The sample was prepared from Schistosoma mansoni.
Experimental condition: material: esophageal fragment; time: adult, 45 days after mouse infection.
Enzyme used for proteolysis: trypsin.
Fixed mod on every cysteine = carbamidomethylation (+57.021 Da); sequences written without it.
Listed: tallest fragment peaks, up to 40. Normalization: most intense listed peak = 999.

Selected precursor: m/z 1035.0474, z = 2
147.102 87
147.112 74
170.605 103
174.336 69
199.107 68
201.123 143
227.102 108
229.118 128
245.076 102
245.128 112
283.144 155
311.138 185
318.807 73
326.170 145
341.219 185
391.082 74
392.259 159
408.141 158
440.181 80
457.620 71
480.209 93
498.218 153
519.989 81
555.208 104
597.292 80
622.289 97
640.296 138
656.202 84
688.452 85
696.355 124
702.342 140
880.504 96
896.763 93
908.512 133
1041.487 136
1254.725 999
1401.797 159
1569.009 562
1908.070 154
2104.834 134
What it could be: {"FYEDLFPEVGDVVLVTVK": 0.90}
Modifications: none; Molecular formula: C99H149N19O29; Calculated mass: 2068.0769 Da; Precursor error: +1.6 ppm; Intensity explained: 37%; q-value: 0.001; From protein: Eukaryotic translation initiation factor 2 subunit 1 (Q95W35); Location: 7-24; Taxon: Schistosoma mansoni
Peak labels:
147.102 87 ?
147.112 74 y1
170.605 103 ?
174.336 69 ?
199.107 68 ?
201.123 143 ?
227.102 108 ?
229.118 128 ?
245.076 102 ?
245.128 112 ?
283.144 155 a2
311.138 185 b2
318.807 73 ?
326.170 145 internal-PEV
341.219 185 ?
391.082 74 ?
392.259 159 ?
408.141 158 internal-YED
440.181 80 b3
457.620 71 ?
480.209 93 ?
498.218 153 internal-PEVGD
519.989 81 ?
555.208 104 b4
597.292 80 ?
622.289 97 ?
640.296 138 ?
656.202 84 ?
688.452 85 ?
696.355 124 ?
702.342 140 ?
880.504 96 ?
896.763 93 ?
908.512 133 ?
1041.487 136 ?
1254.725 999 y12
1401.797 159 y13
1569.009 562 ?
1908.070 154 ?
2104.834 134 ?